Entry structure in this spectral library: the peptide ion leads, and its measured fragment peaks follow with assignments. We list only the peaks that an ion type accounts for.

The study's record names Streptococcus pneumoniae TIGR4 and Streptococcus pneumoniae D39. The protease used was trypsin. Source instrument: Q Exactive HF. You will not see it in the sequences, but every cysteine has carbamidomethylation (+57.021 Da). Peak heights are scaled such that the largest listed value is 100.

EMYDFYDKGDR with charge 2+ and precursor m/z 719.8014
136.077|100 Y immonium, 175.118|57 y_1, 233.094|66 a_2
450.719|33 y_7 2+, 475.266|56 y_4, 753.360|36 y_6
Conf.: near certain, 99%

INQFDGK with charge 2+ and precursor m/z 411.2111
86.097|100 L/I immonium, 101.071|6 Q immonium, 120.080|4 F immonium
129.102|17 y_1-H2O, 130.087|8 y_1-NH3, 186.123|5 y_2-H2O
200.139|3 a_2, 204.135|27 y_2, 211.109|6 b_2-NH3
228.133|6 b_2, 301.150|3 y_3-H2O, 319.161|14 y_3
466.231|8 y_4, 577.266|4 y_5-NH3, 594.295|2 y_5
Conf.: near certain, 98%

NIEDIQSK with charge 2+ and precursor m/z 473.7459
86.097|53 L/I immonium, 88.039|16 D immonium, 129.101|11 y_1-H2O
200.139|100 a_2, 234.143|21 y_2, 345.175|11 y_3-NH3
357.174|10 b_3, 362.203|11 y_3, 719.359|13 y_6
Conf.: near certain, 98%

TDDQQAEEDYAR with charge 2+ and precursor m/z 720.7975
175.118|24 y_1, 189.088|29 a_2, 217.081|49 b_2
244.091|23 DQ internal, 332.108|32 b_3, 409.219|42 y_3
460.164|18 b_4, 653.292|42 y_5, 782.323|50 y_6
853.381|100 y_7, 964.403|20 y_8-NH3, 981.436|28 y_8
Conf.: near certain, 99%

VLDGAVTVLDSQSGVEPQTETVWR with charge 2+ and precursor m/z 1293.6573
183.112|9 VT-H2O internal, 201.122|9 VT internal, 228.135|7 GAV internal
244.093|20 DGA internal, 286.142|8 LDG internal, 328.189|10 b_3
343.163|34 DGAV internal, 361.197|15 y_2, 385.209|6 b_4
428.251|7 a_5, 456.241|20 b_5, 460.266|9 y_3
555.323|13 b_6, 561.317|20 y_4, 638.347|33 b_7-H2O
656.349|14 b_7, 690.360|10 y_5, 737.415|8 b_8-H2O
755.423|8 b_8, 999.490|7 y_8-NH3, 1016.519|100 y_8
1127.555|9 y_9-H2O, 1145.565|37 y_9, 1244.623|12 y_10
1301.642|28 y_11, 1388.701|34 y_12, 1516.725|13 y_13
1603.749|35 y_14, 1814.834|8 y_16-NH3
Conf.: near certain, 99%